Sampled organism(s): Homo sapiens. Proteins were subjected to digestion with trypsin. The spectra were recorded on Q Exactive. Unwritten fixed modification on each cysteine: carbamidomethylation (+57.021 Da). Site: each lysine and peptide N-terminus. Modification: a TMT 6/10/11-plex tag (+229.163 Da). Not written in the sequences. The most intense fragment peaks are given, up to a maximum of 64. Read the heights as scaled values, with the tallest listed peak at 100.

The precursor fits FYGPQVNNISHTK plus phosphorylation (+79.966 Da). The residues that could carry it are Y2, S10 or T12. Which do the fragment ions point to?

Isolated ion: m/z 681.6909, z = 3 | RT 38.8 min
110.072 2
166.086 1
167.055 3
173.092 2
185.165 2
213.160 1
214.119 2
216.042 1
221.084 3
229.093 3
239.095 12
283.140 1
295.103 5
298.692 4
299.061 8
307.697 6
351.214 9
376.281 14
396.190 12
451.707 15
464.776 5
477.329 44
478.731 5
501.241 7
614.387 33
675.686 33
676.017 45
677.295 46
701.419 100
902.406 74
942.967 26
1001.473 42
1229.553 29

Localization to Y2 is in line with b3 at 677.295, y4 at 701.419 and b5 at 902.406; localization to S10 is not. A fit to b3 at 677.295, y4 at 701.419 and b5 at 902.406 is obtained with Y2 and not with T12. Assigned site Y2: FY(ph)GPQVNNISHTK.

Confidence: 99%
Peaks accounted for: 701.419 y4; 902.406 b5; 677.295 b3; 676.017 precursor-NH3^3; 477.329 y2; 1001.473 b6; 675.686 precursor-H2O^3; 614.387 y3; 1229.553 b8; 376.281 y1; 351.214 y4^2; 307.697 y3^2; 464.776 y6^2; 298.692 y3-H2O^2; 229.093 internal NN; 110.072 imm H; 214.119 internal VN; 283.140 internal GPQ; 216.042 imm Y(ph)